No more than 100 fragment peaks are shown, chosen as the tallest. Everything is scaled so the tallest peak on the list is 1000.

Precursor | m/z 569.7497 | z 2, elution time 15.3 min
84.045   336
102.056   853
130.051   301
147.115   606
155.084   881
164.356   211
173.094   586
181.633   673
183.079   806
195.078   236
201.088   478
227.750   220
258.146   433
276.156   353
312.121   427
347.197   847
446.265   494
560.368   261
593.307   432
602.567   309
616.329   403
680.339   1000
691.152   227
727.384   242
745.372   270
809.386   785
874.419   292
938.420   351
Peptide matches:
  EAEESM[Oxidation]VAEK [99%]
Modifications: oxidation on M6
Chemical formula: C45H75N11O21S
Theoretical neutral mass: 1137.4860 Da
Error: -1.0 ppm
Backbone bonds with an ion: 8 of 9
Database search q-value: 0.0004
Order taken from the database: E1-A2
Annotation: 147.115 y1, 276.156 y2, 347.197 y3, 446.265 y4, 593.307 y5, 680.339 y6, 809.386 y7, 938.420 y8, 201.088 b2, 258.146 y2-H2O, 183.079 b2-H2O, 312.121 b3-H2O, 102.056 a1, 173.094 a2, 84.045 Imm-E-H2O

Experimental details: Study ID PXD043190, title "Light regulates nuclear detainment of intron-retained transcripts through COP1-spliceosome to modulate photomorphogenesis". The sample analysed here came from Arabidopsis thaliana. The sample: genotype: DCS1 overexpression (YFP tag); treatment: immunoprecipitation bait DCS1 (YFP tag). Protein digestion was performed with trypsin. Spectra were acquired by HCD fragmentation; the instrument was Orbitrap Fusion.